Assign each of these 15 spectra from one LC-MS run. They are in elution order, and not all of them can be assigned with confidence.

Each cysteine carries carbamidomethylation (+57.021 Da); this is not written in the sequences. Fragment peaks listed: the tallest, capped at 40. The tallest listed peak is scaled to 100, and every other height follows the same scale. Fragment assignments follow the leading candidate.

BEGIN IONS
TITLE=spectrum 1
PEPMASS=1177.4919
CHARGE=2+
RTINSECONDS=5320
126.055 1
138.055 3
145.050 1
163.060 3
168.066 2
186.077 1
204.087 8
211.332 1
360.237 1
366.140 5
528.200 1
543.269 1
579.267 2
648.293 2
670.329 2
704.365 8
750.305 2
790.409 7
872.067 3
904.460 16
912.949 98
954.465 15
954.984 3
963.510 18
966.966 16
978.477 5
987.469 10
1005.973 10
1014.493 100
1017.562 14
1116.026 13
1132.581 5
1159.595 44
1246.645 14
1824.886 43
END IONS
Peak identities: no ion series assigned
Best candidate: no peptide assigned

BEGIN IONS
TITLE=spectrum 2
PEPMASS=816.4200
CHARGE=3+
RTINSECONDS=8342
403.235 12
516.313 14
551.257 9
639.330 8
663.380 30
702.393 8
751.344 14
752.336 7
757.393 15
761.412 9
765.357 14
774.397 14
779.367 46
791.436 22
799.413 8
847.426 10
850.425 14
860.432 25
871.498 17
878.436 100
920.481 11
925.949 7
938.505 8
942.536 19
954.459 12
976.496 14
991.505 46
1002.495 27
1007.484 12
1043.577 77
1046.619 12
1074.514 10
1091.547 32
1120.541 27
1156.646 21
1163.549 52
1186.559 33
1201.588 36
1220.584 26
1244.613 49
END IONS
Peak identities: no ion series assigned
Best candidate: no peptide assigned

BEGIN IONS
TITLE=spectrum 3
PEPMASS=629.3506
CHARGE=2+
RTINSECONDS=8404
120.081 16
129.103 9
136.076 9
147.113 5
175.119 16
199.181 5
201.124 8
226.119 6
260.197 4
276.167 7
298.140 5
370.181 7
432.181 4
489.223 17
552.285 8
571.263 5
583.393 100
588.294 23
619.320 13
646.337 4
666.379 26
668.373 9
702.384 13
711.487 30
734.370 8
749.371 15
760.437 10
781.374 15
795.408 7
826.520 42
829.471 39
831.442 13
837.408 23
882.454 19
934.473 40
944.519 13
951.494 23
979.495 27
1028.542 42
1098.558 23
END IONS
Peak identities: no ion series assigned
Best candidate: unidentified

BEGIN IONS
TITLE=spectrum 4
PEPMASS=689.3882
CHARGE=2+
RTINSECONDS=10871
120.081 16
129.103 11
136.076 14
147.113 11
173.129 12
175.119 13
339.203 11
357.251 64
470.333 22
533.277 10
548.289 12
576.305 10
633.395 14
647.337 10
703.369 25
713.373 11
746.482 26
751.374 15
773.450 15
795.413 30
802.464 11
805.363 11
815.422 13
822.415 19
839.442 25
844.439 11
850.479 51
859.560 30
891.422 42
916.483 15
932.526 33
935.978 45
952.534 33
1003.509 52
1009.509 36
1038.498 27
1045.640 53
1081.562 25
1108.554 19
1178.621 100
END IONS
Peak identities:
129.103	y1-H2O+
136.076	Imm-Y
147.113	y1+
357.251	y3+
470.333	y4+
633.395	y5+
746.482	y6+
859.560	y7+
1003.509	b10-H2O+
1045.640	y9+
Best candidate: SSSAGELLYLPIK
P(correct): 0.98
Modifications: none | Molecular formula: C63H104N14O20 | Order not shown by the fragments: S1-A4, G5-E6, P11-I12

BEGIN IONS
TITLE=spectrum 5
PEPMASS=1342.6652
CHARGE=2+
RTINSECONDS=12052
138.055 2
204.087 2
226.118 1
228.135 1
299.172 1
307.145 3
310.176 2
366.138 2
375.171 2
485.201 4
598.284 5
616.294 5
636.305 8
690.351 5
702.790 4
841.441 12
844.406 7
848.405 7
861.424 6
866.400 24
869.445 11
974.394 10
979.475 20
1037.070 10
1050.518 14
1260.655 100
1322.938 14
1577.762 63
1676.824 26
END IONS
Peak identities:
228.135	internal IN
307.145	y2+
375.171	internal NLM[+15.9949]
616.294	b7-H2O+
636.305	y5+
844.406	b9-NH3+
861.424	b9+
866.400	y7+
979.475	y8+
1050.518	y9+
1260.655	y11+
1577.762	y14+
1676.824	y15+
Best candidate: SASSSTINLM[+15.9949]VSTEPLALTETDICK
P(correct): 0.90
Modifications: oxidation on M10 | Molecular formula: C111H190N28O44S2 | Order not shown by the fragments: S1-L9, S12-E14, P15-L16, T19-E20, T21-I23, C24-K25

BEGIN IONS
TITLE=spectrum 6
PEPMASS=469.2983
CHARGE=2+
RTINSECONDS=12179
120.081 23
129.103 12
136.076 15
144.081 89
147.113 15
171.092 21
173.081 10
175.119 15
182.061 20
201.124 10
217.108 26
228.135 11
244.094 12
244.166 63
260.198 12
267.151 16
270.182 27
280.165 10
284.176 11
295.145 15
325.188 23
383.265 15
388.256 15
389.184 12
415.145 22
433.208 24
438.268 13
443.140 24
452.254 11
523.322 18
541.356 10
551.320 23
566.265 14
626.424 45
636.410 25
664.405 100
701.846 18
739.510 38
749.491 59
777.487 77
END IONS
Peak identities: no ion series assigned
Best candidate: no peptide assigned

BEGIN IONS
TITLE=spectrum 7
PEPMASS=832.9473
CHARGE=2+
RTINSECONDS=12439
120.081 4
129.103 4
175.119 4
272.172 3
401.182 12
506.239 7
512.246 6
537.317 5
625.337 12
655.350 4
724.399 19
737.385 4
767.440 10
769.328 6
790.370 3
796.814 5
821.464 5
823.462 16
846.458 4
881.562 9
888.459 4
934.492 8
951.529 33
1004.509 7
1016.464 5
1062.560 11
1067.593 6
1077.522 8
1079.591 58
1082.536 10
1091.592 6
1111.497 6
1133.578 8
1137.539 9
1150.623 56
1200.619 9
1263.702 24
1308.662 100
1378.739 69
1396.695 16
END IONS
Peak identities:
175.119	y1+
401.182	b3+
512.246	y4+
625.337	y5+
724.399	y6+
823.462	y7+
934.492	y8-NH3+
951.529	y8+
1062.560	y9-NH3+
1079.591	y9+
1133.578	y10-NH3+
1150.623	y10+
1263.702	y11+
1378.739	y12+
Best candidate: VWDLAQQVVLSSYR with an M+1 precursor
P(correct): 0.90
Modifications: none | Molecular formula: C76H118N20O22 | Order not shown by the fragments: V1-W2, S11-Y13

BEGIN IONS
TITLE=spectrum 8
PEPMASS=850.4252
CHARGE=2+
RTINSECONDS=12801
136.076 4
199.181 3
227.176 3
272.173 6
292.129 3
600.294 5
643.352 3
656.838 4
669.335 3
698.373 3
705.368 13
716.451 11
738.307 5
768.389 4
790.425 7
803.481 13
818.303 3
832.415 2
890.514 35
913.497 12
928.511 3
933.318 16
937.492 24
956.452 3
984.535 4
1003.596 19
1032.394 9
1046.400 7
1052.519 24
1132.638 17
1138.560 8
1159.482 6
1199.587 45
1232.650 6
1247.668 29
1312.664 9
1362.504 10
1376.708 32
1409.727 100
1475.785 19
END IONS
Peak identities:
272.173	y2+
600.294	b5+
1199.587	b10+
Best candidate: EVIEEASERRGGDPR
P(correct): 0.30
Next best: GLSAKATEEDHERTR - 0.25
More than one sequence is compatible with the scan.
Another precursor seems to contribute: YQPLFDFFNKEPR, 2+, precursor 850.93. Ions: b2+ 292.129, y5+ 643.352, y6+ 790.425, y7+ 937.492, y8+ 1052.519, y10+ 1312.664, y11+ 1409.727

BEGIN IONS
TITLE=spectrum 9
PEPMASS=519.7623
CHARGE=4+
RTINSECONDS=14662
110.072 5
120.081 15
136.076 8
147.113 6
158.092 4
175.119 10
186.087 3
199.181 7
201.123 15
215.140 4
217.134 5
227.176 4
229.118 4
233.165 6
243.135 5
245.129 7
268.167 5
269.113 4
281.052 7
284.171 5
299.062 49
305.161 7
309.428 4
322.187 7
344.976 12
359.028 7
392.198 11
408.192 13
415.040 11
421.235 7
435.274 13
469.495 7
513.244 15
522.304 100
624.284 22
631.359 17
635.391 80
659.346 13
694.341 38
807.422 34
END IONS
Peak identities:
110.072	Imm-H
120.081	Imm-F
136.076	Imm-Y
147.113	y1+
284.171	y2+
392.198	internal PFF
408.192	b3+
421.235	y3+
694.341	y5+
807.422	y6+
Best candidate: YPFFCAQELLLCIHHK
P(correct): 0.90
Modifications: only the fixed ones | Molecular formula: C97H142N24O23S2 | Order not shown by the fragments: Y1-F3, F4-L10, C12-I13

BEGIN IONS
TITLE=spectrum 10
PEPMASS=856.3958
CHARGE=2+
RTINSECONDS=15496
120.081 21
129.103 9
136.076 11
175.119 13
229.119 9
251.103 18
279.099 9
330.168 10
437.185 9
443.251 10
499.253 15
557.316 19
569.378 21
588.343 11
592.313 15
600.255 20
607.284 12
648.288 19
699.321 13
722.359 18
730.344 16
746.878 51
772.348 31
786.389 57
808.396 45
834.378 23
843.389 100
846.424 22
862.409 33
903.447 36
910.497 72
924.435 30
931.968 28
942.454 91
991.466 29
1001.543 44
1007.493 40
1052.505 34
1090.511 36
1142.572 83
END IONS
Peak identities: no ion series assigned
Best candidate: unidentified

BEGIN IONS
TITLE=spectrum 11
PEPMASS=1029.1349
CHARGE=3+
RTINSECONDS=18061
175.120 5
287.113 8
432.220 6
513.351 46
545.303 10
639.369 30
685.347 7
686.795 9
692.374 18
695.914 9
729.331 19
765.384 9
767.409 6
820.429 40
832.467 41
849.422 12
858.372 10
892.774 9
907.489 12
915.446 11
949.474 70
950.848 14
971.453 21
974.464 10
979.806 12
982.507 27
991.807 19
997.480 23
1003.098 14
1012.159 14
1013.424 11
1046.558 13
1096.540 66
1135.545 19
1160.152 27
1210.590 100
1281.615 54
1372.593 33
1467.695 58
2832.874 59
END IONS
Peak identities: no ion series assigned
Best candidate: no peptide assigned
Some peaks fit a peptide that may have been co-isolated: FTLDCTHPVEDGIMDAANFEQFLQER, 3+, precursor 1028.47. Ions: y1+ 175.120, y3+ 432.220, y4+ 545.303, y5+ 692.374, y6+ 820.429, y7+ 949.474, y8+ 1096.540, y9+ 1210.590, y10+ 1281.615, y12+ 1467.695

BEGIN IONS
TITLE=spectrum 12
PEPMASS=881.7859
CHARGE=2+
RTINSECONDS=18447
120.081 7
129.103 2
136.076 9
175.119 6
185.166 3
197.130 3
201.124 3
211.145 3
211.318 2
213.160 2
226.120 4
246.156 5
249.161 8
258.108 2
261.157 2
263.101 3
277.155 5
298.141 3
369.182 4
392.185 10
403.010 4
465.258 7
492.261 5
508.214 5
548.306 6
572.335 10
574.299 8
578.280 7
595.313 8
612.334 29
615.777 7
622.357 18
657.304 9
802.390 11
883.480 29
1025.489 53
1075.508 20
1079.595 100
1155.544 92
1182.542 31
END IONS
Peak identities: no ion series assigned
Best candidate: unknown

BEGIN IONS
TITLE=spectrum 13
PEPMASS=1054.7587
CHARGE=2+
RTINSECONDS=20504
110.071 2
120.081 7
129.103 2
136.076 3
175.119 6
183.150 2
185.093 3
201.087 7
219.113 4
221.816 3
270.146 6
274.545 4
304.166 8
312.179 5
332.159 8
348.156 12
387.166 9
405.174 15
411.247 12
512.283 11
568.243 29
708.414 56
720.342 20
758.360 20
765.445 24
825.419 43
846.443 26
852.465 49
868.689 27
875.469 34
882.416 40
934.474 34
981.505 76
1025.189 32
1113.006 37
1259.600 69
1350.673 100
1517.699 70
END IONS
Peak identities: no ion series assigned
Best candidate: no reliable match

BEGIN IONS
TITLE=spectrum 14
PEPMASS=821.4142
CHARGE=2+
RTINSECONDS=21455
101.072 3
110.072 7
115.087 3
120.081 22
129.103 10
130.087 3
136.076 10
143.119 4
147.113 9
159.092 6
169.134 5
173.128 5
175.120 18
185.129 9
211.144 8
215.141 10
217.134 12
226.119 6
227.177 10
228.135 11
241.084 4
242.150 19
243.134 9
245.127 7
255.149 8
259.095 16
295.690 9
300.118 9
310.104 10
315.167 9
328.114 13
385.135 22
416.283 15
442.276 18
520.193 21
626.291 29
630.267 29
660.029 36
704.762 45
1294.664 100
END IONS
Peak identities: no ion series assigned
Best candidate: unidentified

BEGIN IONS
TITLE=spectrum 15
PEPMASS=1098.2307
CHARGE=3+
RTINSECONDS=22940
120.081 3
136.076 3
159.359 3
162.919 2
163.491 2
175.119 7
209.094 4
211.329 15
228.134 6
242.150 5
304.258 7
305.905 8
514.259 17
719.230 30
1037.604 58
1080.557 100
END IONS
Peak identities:
120.081	Imm-F
175.119	y1+
228.134	b2+
242.150	internal LQ
1080.557	b19++
Best candidate: NLHSTTTAGHLFFFLCALQFGREKAAAQR
P(correct): 0.60

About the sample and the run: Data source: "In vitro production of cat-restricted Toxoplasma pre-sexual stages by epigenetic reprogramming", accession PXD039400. Organisms in this study: Homo sapiens and Toxoplasma gondii RH. Experimental condition: strain: RH AP2XII-1 mAID / AP2XI-2 mAID; material: infected human foreskin fibroblast cells; genotype: AP2XII-1 and AP2XI-2 conditional double knockdown (auxin-inducible degron); treatment: indole-3-acetic acid (AP2 depletion); time: 48 h; medium: DMEM with 10% fetal bovine serum. Proteins were proteolysed with trypsin. MS instrument: Q Exactive HF.